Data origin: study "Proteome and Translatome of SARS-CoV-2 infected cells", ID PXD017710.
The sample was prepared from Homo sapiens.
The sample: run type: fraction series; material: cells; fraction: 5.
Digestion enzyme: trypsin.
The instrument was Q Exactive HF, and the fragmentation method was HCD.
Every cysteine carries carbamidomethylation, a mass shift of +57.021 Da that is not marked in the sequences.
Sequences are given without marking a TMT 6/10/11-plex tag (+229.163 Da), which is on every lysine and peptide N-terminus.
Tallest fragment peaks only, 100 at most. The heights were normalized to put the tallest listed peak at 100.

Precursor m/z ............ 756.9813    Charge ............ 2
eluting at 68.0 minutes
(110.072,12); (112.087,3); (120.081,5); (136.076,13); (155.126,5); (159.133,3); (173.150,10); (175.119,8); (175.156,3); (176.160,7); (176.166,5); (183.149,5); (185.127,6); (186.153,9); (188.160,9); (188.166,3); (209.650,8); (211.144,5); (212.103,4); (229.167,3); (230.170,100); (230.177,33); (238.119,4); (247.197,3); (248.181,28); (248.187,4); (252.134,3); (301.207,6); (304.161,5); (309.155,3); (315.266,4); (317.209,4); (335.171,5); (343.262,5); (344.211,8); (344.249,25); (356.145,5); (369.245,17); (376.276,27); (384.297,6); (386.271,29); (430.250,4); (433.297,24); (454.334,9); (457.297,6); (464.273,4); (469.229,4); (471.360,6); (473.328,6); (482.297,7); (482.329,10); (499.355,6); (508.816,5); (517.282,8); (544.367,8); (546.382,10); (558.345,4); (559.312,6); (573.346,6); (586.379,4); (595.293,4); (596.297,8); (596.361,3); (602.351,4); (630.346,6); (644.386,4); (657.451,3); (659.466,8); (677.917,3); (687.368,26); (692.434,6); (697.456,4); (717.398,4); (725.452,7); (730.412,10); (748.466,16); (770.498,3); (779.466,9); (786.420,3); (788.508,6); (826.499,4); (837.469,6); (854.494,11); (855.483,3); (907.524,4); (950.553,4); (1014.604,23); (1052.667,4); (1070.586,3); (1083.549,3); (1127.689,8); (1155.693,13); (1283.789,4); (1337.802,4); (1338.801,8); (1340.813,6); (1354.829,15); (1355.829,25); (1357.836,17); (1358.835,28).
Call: RIPEEILGK
ID confidence: secure
Modified residues: only the fixed ones
Monoisotopic mass: 1511.9441 Da
Error: +2.6 ppm
Intensity explained: 35%
Backbone bonds with an ion: 7 of 8
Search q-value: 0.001
Protein: Dual specificity mitogen-activated protein kinase kinase 2 (MAP2K2, P36507)
Protein positions: 164-172
Taxon: Homo sapiens
Precursor neutral mass: 1511.948 Da
Peak annotations:
* 230.170 = whole tag
* 386.271 = b1+
* 376.276 = y1+
* 433.297 = y2+
* 1014.604 = y7+
* 748.466 = prec-NH3++
* 854.494 = b5+
* 546.382 = y3+
* 482.329 = b2-NH3+
* 1127.689 = y8+
* 659.466 = y4+
* 725.452 = b4+
* 499.355 = b2+
* 788.508 = y5+
* 471.360 = a2+
* 837.469 = b5-NH3+
* 356.145 = internal-PEE
* 469.229 = internal-IPEE
* 697.456 = a4+
* 826.499 = a5+
* 950.553 = b6-NH3+
* 770.498 = y5-H2O+
* 112.087 = imm(R-NH3)